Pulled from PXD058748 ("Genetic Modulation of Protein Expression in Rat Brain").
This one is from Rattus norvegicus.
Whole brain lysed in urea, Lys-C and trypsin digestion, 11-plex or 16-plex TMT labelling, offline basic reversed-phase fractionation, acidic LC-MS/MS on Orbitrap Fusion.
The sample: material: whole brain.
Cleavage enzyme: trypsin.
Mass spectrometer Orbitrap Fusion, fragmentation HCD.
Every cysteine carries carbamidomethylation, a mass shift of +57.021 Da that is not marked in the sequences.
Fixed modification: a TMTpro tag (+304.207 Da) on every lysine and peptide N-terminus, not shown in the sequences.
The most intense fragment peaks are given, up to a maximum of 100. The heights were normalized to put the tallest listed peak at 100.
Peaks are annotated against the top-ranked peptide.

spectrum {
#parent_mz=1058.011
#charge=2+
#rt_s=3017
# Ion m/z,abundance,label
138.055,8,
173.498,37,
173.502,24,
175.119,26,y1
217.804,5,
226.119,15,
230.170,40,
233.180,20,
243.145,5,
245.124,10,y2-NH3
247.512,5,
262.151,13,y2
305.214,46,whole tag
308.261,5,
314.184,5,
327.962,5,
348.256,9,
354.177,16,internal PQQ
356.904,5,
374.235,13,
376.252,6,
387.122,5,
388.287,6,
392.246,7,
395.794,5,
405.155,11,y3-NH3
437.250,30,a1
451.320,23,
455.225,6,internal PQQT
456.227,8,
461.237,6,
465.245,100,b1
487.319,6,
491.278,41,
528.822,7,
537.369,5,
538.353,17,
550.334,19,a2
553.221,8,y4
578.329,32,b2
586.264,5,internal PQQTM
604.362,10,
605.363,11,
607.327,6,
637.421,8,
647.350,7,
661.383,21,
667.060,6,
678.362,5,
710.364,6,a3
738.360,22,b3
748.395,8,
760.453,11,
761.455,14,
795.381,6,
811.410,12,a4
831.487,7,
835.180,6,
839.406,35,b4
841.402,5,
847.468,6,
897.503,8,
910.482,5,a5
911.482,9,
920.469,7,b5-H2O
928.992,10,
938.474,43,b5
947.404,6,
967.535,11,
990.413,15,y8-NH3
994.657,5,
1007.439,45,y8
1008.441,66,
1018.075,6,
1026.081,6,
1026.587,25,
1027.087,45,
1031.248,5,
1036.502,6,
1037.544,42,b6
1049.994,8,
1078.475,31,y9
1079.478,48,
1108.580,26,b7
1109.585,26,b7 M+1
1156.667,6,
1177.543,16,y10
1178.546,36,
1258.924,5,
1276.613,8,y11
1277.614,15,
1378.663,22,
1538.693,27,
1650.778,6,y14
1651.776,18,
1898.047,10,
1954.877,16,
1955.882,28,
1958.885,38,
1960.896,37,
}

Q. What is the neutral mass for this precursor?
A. 2114.007 Da, i.e. (m/z − 1.00728) × 2.

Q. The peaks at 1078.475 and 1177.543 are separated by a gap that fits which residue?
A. The peaks are 99.068 apart, matching valine (V) with residue mass 99.068.

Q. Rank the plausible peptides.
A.
#1 CICTVVAPQQTMCSR, probability 0.99